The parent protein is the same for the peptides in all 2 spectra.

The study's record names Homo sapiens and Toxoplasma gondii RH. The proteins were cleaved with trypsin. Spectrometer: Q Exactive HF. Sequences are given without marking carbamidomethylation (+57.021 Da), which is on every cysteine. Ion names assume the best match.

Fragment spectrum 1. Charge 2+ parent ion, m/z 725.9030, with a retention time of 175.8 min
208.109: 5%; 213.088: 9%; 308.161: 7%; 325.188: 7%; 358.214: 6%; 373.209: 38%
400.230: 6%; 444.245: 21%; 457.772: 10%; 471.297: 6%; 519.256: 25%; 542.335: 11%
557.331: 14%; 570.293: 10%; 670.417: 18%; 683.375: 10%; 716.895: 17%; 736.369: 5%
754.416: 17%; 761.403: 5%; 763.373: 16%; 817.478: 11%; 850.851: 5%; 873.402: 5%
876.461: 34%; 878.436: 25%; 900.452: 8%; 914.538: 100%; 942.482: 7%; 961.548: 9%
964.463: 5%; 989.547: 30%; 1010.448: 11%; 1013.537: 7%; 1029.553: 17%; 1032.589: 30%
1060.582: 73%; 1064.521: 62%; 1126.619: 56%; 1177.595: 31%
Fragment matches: 373.209 y3, 444.245 y4, 557.331 y5, 670.417 y6, 817.478 y7, 914.538 y8, 457.772 y8 2+, 1126.619 y10, 325.188 b3, 208.109 b2-H2O, 308.161 b3-NH3, 519.256 b5-H2O, 763.373 b7-H2O, 876.461 b8-H2O, 989.547 b9-H2O, 1060.582 b10-H2O, 716.895 parent-H2O 2+, 213.088 int(PD), 358.214 int(PFL), 471.297 int(PFLL), 542.335 int(PFLLA), 570.293 int(PDPFL), 683.375 int(PDPFLL)
Peptide candidates:
1. QPVPDPFLLAPEK: high

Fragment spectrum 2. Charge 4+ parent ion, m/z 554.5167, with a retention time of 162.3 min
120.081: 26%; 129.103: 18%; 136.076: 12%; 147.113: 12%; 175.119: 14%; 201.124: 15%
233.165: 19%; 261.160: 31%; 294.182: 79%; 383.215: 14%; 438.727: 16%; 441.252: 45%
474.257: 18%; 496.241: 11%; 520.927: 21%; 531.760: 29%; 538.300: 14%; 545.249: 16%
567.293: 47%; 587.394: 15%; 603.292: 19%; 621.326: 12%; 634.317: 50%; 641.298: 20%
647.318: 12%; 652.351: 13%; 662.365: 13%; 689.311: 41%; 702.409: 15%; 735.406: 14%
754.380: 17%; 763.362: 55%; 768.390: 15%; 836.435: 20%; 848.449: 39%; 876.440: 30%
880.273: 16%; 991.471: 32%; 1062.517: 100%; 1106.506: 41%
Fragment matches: 175.119 y1, 383.215 y3, 634.317 y5, 763.362 y6, 876.440 y7, 438.727 y7 2+, 991.471 y8, 496.241 y8 2+, 1106.506 y9, 603.292 y10 2+, 689.311 y12 2+, 120.081 immonium F, 136.076 immonium Y
Peptide candidates:
1. LAYFTELGDVDDLENHHAR: high

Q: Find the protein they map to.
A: Lung seven transmembrane receptor domain-containing protein (BN1205_094070, B6KA68, Toxoplasma gondii).

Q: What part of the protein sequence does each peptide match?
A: QPVPDPFLLAPEK (90-102), LAYFTELGDVDDLENHHAR (582-600).

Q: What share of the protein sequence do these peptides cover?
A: 32 of 719 residues; coverage 4%.